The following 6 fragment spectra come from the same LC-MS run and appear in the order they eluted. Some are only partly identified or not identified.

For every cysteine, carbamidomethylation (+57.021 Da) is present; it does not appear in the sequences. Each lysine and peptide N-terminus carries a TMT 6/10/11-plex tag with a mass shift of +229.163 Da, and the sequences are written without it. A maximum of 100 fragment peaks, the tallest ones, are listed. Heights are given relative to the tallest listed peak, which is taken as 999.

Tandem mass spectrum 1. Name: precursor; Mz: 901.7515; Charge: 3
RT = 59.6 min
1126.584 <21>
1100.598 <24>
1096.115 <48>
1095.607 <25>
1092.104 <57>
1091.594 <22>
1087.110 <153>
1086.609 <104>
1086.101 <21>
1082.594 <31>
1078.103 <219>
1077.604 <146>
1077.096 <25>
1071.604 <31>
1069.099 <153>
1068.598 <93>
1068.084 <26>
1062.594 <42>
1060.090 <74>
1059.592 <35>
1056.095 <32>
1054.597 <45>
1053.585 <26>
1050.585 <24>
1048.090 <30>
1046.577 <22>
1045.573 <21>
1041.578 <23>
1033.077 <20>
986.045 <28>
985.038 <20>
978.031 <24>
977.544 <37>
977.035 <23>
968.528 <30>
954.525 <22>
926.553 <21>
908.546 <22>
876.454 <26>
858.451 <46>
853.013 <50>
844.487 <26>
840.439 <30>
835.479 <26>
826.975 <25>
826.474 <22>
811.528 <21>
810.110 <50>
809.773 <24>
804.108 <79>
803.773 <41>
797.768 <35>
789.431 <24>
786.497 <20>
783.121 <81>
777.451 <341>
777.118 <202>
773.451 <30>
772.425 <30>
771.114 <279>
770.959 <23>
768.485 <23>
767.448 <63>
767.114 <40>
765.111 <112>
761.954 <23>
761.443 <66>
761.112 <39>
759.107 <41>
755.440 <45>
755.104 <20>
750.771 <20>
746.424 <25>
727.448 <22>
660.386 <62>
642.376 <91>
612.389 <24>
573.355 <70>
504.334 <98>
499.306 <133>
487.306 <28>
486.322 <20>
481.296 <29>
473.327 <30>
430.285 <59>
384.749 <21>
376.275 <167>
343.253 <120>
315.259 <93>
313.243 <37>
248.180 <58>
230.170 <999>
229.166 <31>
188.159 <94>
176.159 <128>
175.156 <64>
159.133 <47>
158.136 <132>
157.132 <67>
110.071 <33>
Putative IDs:
  LSS[+79.9663]LRAST[+79.9663]S[+79.9663]KSESS[+79.9663]QK - 35%
  LSS[+79.9663]LRASTS[+79.9663]KS[+79.9663]ESS[+79.9663]QK - 10%
  LSS[+79.9663]LRAS[+79.9663]TS[+79.9663]KSESS[+79.9663]QK - 10%
  LSS[+79.9663]LRAST[+79.9663]SKS[+79.9663]ESS[+79.9663]QK - 5%
Too few site-determining ions to place the modification firmly.
Assignments, taking the likeliest candidate:
230.17  whole tag
315.26  a1
343.25  b1
376.28  y1
384.75  b5-H3PO4²⁺
430.29  b2
486.32  y2-H2O
487.31  y2-NH3
499.31  b3-H3PO4
504.33  y2
573.36  y3-H3PO4
612.39  b4-H3PO4
660.39  y4-H3PO4
768.49  b5-H3PO4
789.43  y5-H3PO4
876.45  y6-H3PO4
926.55  b7-H3PO4

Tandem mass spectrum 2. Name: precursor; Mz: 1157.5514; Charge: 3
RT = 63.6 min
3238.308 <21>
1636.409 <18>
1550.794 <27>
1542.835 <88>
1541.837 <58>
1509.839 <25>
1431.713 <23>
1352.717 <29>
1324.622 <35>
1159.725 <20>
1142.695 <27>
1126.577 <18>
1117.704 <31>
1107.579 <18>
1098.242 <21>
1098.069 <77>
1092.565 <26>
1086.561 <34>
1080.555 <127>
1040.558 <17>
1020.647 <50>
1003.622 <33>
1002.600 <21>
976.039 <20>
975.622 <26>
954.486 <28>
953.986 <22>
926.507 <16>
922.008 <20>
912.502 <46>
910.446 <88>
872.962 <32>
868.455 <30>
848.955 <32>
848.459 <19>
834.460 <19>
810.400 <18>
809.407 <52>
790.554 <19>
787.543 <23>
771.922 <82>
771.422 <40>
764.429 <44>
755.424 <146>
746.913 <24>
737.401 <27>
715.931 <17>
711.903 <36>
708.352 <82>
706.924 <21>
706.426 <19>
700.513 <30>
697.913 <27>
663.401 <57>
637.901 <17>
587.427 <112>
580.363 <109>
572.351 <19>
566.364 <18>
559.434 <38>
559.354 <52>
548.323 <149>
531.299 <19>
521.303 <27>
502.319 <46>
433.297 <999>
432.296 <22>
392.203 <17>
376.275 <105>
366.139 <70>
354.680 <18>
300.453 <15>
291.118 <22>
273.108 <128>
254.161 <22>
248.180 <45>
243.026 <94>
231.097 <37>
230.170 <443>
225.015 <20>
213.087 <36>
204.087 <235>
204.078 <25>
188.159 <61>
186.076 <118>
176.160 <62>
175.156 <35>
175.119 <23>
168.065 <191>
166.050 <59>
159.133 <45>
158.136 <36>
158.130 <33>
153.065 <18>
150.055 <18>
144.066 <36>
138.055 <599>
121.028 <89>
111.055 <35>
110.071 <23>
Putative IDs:
  KLSSERPSSDGEGVVENGIT[+79.9663]T[+79.9663]CN[+0.9840]GK with an M+1 precursor - 75%
Assignments:
230.17  whole tag
354.68  y4²⁺
376.28  y1
433.30  y2
531.30  y3-NH3
548.32  y3
559.43  a1
580.36  b6²⁺
587.43  b1
663.40  b8-H2O²⁺
700.51  b2
708.35  y4
764.43  b10-H2O²⁺
787.54  b3
975.62  a5
1003.62  b5
1142.70  b6-NH3
1159.73  b6

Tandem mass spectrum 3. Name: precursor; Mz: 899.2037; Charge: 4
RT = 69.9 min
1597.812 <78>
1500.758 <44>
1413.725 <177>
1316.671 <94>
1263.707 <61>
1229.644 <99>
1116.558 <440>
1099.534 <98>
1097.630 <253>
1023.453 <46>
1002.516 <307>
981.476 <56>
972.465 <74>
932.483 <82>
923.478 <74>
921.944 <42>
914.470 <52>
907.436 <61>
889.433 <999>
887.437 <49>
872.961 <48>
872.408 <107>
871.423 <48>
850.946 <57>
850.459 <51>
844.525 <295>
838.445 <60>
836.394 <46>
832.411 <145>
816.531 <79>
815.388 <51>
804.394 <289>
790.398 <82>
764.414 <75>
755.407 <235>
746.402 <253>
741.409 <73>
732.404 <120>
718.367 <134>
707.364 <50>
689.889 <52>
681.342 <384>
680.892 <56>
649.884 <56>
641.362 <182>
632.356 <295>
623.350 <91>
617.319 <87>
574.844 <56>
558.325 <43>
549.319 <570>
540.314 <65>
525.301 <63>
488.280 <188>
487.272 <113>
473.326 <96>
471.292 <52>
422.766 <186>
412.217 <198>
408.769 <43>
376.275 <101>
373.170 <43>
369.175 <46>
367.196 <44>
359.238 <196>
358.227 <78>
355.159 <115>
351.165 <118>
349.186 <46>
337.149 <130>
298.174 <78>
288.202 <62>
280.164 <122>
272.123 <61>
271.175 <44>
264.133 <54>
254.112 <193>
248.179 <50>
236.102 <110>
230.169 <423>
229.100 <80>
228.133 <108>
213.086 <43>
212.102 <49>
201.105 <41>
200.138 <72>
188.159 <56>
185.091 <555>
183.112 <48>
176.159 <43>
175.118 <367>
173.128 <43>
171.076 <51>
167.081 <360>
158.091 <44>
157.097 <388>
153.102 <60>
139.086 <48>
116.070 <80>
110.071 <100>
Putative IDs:
  QEKPSS[+79.9663]PSPM[+15.9949]PSSTPSPSLNLGNTEEAIR with an M+1 precursor - 60%
  QEKPS[+79.9663]SPSPM[+15.9949]PSSTPSPSLNLGNTEEAIR with an M+1 precursor - 20%
  QEKPSSPS[+79.9663]PM[+15.9949]PSSTPSPSLNLGNTEEAIR with an M+1 precursor - 15%
Too few site-determining ions to place the modification firmly.
Protein: Caveolae-associated protein 2 (CAVIN2, O95810)
Assignments, taking the likeliest candidate:
157.10  internal PS-CO
158.09  y1-NH3
167.08  internal PS-H2O
175.12  y1
185.09  internal PS
200.14  internal LN-CO
228.13  internal LN
230.17  whole tag
254.11  internal PSS-H2O
271.18  y2-NH3
272.12  internal PSS
280.16  internal PSL-H2O
288.20  y2
298.17  internal PSL
358.23  b1
359.24  y3
369.18  internal PSPS
373.17  internal PSST
412.22  internal PSLN
422.77  b3²⁺
471.29  b4²⁺
487.27  b2
488.28  y4
525.30  internal PSLNL
549.32  b6-H3PO4²⁺
617.32  y5
641.36  b8-H3PO4²⁺
681.34  b8-H2O²⁺
689.89  b9-H3PO4²⁺
707.36  y13²⁺
718.37  y6
790.40  y15-H2O²⁺
815.39  y7-NH3
816.53  a3
832.41  y7
844.53  b3
871.42  y8-H2O
872.41  y8-NH3
889.43  y8
1002.52  y9
1097.63  b6-H3PO4
1099.53  y10-NH3
1116.56  y10
1229.64  y11
1316.67  y12
1413.73  y13
1500.76  y14
1597.81  y15

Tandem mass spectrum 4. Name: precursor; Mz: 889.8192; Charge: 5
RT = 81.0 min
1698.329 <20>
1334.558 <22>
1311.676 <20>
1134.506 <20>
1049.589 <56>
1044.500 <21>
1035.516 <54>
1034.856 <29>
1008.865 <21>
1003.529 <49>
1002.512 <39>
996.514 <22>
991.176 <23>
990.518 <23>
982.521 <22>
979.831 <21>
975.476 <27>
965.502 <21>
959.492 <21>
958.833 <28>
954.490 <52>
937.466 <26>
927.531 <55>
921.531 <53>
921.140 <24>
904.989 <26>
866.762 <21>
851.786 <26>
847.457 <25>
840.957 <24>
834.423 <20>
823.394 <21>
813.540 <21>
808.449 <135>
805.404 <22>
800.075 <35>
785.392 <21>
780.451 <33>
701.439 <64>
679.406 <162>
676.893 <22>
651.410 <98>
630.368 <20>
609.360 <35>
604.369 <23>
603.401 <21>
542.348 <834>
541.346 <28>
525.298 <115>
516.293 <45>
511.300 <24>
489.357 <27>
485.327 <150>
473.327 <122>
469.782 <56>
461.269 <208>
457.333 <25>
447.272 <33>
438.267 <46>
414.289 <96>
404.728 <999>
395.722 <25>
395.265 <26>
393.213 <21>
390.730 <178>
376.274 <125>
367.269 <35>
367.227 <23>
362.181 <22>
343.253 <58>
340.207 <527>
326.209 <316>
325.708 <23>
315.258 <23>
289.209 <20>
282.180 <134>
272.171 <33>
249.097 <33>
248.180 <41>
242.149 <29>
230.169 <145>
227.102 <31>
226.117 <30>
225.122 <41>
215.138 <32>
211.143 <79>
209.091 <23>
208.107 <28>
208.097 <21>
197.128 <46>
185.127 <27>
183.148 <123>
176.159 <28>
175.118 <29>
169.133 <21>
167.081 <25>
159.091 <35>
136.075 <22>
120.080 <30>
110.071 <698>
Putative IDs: unidentified

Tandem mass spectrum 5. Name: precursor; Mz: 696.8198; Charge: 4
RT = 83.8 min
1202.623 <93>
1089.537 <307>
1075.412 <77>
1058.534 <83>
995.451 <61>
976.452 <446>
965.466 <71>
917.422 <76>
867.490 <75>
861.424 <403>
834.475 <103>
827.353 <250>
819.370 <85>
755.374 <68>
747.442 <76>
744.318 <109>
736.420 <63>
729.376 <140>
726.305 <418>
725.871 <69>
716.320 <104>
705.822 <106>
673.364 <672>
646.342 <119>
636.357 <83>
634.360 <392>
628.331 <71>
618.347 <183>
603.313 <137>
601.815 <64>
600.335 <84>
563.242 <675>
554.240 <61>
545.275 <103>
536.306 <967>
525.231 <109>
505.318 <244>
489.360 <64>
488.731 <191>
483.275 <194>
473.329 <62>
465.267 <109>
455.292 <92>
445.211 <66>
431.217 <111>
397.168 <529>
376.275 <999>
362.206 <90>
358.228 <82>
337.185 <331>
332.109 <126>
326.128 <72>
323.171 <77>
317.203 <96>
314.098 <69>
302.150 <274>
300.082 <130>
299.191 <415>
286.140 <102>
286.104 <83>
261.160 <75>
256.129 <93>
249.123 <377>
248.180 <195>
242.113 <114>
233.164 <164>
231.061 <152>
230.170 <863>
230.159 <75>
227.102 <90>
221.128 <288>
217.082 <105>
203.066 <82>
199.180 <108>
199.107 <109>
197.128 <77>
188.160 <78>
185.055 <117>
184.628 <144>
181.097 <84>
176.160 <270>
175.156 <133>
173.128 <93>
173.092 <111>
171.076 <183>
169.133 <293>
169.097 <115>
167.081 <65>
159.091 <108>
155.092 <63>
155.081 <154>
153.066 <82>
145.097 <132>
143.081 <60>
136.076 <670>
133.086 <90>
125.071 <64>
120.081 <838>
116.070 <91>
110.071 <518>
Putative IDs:
  S[+79.9663]PSYTN[+0.9840]DSTATFIIDGMHCK - 75%
  S[+79.9663]PSYTNDSTATFIIDGMHCK with an M+1 precursor - 15%
The 1 Da shift has two readings: isotope or deamidation.
Protein: Copper-transporting ATPase 1 (ATP7A, Q04656)
Assignments, taking the likeliest candidate:
110.07  imm H
120.08  imm F
136.08  imm Y
145.10  internal TA-CO
155.08  internal TA-H2O
173.09  internal TA
185.06  internal DS-H2O
203.07  internal DS
217.08  internal TN[+0.9840]
221.13  internal TF-CO
230.17  whole tag
231.06  internal N[+0.9840]D
233.16  internal FI-CO
249.12  internal TF
261.16  internal FI
286.14  internal IDG
314.10  internal TN[+0.9840]D-H2O
326.13  internal GMH
332.11  internal TN[+0.9840]D
337.19  y3²⁺
362.21  internal TFI
376.28  y1
397.17  b1
431.22  y5²⁺
483.28  b3-H3PO4
488.73  y6²⁺
536.31  y2
545.28  y7²⁺
563.24  b3-H2O
601.82  y8²⁺
646.34  b4-H3PO4
673.36  y3
716.32  a4
725.87  y10²⁺
726.31  b4-H2O
744.32  b4
827.35  b5-H2O
861.42  y5
976.45  y6
1075.41  b7
1089.54  y7
1202.62  y8

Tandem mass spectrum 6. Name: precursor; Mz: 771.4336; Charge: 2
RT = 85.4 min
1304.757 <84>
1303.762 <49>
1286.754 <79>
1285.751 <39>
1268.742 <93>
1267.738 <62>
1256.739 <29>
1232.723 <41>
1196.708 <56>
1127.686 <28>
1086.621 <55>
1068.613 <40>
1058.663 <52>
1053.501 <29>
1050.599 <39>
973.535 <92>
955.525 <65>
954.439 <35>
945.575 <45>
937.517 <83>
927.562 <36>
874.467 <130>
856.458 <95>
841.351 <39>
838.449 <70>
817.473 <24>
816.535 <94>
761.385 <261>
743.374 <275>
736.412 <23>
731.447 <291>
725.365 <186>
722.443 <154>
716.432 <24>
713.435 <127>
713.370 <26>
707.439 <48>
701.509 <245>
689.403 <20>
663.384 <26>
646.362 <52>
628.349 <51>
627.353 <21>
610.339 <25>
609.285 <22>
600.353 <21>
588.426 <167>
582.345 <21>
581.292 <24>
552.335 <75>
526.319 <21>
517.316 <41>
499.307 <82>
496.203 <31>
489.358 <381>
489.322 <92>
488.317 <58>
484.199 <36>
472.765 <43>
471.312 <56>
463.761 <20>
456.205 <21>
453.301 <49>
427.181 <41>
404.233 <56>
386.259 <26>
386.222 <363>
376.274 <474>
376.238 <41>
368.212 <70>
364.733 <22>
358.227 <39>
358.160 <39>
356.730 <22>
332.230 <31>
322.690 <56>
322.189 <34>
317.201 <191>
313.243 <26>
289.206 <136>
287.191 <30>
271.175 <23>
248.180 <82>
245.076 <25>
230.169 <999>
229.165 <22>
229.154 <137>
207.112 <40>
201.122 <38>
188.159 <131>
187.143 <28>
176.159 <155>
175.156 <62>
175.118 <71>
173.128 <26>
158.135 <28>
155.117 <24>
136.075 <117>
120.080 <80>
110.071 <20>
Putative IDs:
  SS[+79.9663]LEDLVLK - 99%
Mods: phosphorylation on S2
Calculated mass: 1540.8519 Da
Mass error: +0.5 ppm
Protein: Superkiller complex protein 2 (SKIC2, Q15477)
Assignments:
230.17  whole tag
289.21  a1
317.20  b1
358.16  internal LED
376.27  y1
386.22  b2-H3PO4
456.21  a2
484.20  b2
489.36  y2
499.31  b3-H3PO4
588.43  y3
628.35  b4-H3PO4
701.51  y4
722.44  precursor-H3PO4²⁺
743.37  b5-H3PO4
816.54  y5
841.35  b5
856.46  b6-H3PO4
927.56  y6-H2O
945.58  y6
954.44  b6
955.53  b7-H3PO4
1053.50  b7
1058.66  y7
1068.61  b8-H3PO4
1127.69  y8-H3PO4

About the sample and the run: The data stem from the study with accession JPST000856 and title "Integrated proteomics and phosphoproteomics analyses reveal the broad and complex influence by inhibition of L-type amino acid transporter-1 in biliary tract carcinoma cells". Source organism: Homo sapiens. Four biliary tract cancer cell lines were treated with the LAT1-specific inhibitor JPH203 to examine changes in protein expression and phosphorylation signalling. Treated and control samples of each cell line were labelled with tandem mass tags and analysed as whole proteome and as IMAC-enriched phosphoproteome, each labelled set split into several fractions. Experimental condition: strain: KKU-100; material: biliary tract cancer cells; extract: IMAC phosphopeptide enrichment. The protease used was trypsin. Mass spectrometer used: Q Exactive.